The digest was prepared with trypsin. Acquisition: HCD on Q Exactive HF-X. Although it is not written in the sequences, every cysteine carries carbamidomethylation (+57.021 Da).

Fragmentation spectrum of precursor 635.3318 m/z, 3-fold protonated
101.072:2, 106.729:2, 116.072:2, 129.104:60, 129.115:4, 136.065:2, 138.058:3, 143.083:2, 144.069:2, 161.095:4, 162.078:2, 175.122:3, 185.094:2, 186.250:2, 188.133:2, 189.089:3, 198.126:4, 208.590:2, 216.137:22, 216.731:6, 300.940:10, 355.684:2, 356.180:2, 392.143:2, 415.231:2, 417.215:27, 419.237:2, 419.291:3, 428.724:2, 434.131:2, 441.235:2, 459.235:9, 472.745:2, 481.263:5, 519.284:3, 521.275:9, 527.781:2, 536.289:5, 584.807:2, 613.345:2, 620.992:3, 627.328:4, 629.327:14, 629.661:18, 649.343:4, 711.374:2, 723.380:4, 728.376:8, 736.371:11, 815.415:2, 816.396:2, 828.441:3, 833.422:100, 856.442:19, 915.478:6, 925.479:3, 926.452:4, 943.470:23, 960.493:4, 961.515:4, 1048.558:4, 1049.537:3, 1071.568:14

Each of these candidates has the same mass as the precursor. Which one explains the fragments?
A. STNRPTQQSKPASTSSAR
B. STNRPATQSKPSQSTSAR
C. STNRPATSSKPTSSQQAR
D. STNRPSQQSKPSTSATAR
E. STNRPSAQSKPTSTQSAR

The peptide is STNRPATQSKPSQSTSAR (B). Looking at matched b and y ions, we get 5 for A, 19 for B, 7 for C, 4 for D and 4 for E.

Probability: 99%
Peak labels: 175.12 = y(1), 521.28 = y(5), 649.34 = y(6), 736.37 = y(7), 833.42 = y(8), 417.22 = y(8)++, 961.52 = y(9), 481.26 = y(9)++, 1048.56 = y(10), 723.38 = y(14)++, 189.09 = b(2), 459.24 = b(4), 627.33 = b(6), 728.38 = b(7), 856.44 = b(8), 428.72 = b(8)++, 943.47 = b(9), 1071.57 = b(10), 536.29 = b(10)++, 584.81 = b(11)++, 815.42 = y(8)-H2O, 816.40 = y(8)-NH3, 472.75 = y(9)-NH3++, 355.68 = b(7)-H2O++, 356.18 = b(7)-NH3++, 926.45 = b(9)-NH3, 527.78 = b(10)-NH3++, 161.10 = a(2), 828.44 = a(8), 915.48 = a(9), 629.33 = parent-H2O+++, 629.66 = parent-NH3+++, 185.09 = internal-PS, 198.13 = internal-SK-H2O, 216.14 = internal-SK, 101.07 = Q immonium, 129.12 = R immonium